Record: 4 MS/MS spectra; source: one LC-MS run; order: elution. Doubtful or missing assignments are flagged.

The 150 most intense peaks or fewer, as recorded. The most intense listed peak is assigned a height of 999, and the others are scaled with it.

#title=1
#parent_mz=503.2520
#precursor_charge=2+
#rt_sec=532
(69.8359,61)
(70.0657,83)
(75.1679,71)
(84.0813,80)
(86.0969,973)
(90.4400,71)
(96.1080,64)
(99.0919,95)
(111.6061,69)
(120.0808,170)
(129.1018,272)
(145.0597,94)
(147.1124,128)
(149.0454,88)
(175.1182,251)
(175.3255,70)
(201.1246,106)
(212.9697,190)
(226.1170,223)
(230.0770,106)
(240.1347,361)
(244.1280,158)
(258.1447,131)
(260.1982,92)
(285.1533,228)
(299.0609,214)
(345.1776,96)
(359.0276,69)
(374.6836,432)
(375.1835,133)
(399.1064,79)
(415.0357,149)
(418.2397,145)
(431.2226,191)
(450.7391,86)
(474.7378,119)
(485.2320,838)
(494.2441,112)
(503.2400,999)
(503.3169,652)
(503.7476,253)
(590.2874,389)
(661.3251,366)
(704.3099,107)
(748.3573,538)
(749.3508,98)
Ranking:
1) GSLSAGDKDR: near certain
Elemental formula: C39H68N14O17
Calculated monoisotopic mass: 1004.4887 Da
Taxon: Bos taurus
Marked peaks:
84.0813	imm(K-NH3)
86.0969	imm(L/I)
145.0597	b2
175.1182	y1
201.1246	int. SL
240.1347	b3-H2O
244.1280	int. DK
258.1447	b3
345.1776	b4
374.6836	y7^2
375.1835	y7^2 M+1
418.2397	y3
431.2226	y8^2
474.7378	y9^2
494.2441	precursor-H2O^2
590.2874	y5
661.3251	y6
748.3573	y7

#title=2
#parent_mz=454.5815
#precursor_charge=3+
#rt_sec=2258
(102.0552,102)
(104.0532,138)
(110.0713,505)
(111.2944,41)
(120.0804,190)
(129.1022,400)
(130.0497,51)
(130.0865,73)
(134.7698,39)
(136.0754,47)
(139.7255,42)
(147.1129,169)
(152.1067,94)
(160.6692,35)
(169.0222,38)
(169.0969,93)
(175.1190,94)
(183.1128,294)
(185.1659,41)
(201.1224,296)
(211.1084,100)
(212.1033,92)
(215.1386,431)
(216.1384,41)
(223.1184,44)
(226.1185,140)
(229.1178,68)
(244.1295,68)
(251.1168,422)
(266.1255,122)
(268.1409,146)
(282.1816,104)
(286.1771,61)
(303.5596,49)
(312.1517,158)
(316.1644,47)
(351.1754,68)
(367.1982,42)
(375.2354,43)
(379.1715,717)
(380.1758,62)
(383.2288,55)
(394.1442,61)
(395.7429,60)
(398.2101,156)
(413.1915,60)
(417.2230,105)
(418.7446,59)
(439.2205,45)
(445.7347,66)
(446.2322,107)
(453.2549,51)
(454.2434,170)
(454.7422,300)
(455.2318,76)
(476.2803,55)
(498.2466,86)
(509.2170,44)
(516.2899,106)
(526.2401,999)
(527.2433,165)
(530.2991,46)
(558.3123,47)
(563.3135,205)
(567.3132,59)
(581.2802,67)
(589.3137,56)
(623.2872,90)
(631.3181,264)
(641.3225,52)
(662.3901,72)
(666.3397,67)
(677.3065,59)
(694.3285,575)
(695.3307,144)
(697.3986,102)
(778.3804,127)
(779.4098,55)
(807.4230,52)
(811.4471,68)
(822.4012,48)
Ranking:
1) EVEVDKVSTLSR: very likely
Elemental formula: C57H100N16O22
Calculated monoisotopic mass: 1360.7198 Da
Taxon: Bos taurus
Marked peaks:
102.0552	a1
175.1190	y1
201.1224	a2
211.1084	b2-H2O
229.1178	b2
375.2354	y3
395.7429	y7^2
439.2205	b4-H2O
476.2803	y4
558.3123	y10-H2O^2
563.3135	y5
567.3132	y10^2
662.3901	y6
Likely also present: MFDVGGQR, 2+, precursor 455.22. Ions: b3 394.1442, y4 417.2230, y5 516.2899, y6 631.3181, y7 778.3804

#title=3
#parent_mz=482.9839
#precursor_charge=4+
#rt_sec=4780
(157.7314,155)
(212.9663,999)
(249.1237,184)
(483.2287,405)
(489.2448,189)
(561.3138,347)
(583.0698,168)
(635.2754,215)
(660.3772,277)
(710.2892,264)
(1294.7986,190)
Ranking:
1) HGPVGLVHVDAHMDMADK: toss-up
Marked peaks:
489.2448	b14^3
561.3138	b6
635.2754	y11^2
660.3772	b7
710.2892	y6

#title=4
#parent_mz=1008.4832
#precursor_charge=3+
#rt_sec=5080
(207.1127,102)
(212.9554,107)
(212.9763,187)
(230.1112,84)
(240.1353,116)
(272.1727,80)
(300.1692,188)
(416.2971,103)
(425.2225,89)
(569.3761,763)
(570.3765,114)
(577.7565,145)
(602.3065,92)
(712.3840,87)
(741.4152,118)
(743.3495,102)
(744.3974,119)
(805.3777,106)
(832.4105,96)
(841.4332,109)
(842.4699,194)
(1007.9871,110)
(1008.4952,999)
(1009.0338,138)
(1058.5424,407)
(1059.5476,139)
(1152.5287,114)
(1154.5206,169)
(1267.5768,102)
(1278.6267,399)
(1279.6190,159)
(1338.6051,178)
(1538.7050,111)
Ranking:
1) LWWPHSEAM(+15.99)IAFLM(+15.99)GYSETGDPALLR: very likely
Elemental formula: C139H203N33O39S2
Calculated monoisotopic mass: 3022.4357 Da
Taxon: Bos taurus
Marked peaks:
272.1727	a2
300.1692	b2
569.3761	y5
570.3765	y5 M+1
577.7565	b9^2
602.3065	y11-H2O^2
741.4152	y7
743.3495	b12^2
842.4699	y8
1058.5424	y10
1059.5476	y10 M+1
1152.5287	y21^2
1154.5206	b9
1267.5768	b10
1278.6267	y12
1279.6190	y12 M+1
1338.6051	b11

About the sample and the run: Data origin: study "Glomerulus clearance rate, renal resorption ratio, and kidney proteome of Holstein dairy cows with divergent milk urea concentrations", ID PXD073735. Organism(s): Bos taurus. The proteins had been digested by trypsin. Mass spectrometer used: Q Exactive HF.